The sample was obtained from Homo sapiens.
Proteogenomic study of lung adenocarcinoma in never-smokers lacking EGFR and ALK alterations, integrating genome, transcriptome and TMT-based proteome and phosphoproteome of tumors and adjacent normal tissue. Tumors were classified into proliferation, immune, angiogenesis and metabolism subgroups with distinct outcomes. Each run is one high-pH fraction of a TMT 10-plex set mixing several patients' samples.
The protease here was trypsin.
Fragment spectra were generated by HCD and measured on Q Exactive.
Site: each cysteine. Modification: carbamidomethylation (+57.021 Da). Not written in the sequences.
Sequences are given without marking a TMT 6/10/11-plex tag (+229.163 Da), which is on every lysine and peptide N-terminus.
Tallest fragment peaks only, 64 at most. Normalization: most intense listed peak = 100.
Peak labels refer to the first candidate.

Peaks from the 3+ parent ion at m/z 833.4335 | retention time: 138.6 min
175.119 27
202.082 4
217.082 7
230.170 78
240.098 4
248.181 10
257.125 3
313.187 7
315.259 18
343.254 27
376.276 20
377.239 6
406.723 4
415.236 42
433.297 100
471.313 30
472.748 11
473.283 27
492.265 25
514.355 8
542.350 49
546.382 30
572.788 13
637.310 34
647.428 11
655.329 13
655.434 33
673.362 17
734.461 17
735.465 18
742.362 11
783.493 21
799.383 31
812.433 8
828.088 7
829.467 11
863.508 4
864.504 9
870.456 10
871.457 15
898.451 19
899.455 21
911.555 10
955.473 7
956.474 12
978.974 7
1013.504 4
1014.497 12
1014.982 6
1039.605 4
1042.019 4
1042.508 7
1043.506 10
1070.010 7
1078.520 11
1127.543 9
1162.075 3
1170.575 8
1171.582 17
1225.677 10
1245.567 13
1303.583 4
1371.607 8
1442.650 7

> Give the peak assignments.
y1 +R 175.12
y4 +GLQ 473.28
y6 +AQ(+0.98) 673.36
y7 +R 829.47
y7^2 415.24
y8^2 +D 472.75
y10^2 +AE 572.79
y11^2 +E 637.31
y17^2 978.97
y18^2 +A 1014.50
y19^2 +Q 1078.52
b1 +I 343.25
b2 +Q 471.31
b3 +A 542.35
b4 +L 655.43
b5 +Q 783.49
b6 +Q 911.56
b7 +Q 1039.61
b9 +AD 1225.68
b16^2 1013.50
b17^2 +G 1042.02
y7-17 812.43
y7-17^2 406.72
y10-17 1127.54
y12-17 1371.61
y13-17 1442.65
y19-17^2 1070.01
a1 315.26
a3 514.36
int QQ 257.13
int QAL 313.19
tag ion 230.17

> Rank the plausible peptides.
- IQALQQQADEAEDRAQ(+0.98)GLQR, 95%

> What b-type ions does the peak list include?
b1, b2, b3, b4, b5, b6, b7, b9, b16 and b17.

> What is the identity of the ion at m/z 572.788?
m/z: 572.788 | Ion: y10^2 | Description: the last 10 residues (AEDRAQGLQR), charge 2+

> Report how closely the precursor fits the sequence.
Error +2.5 ppm vs. calculated m/z 833.4314.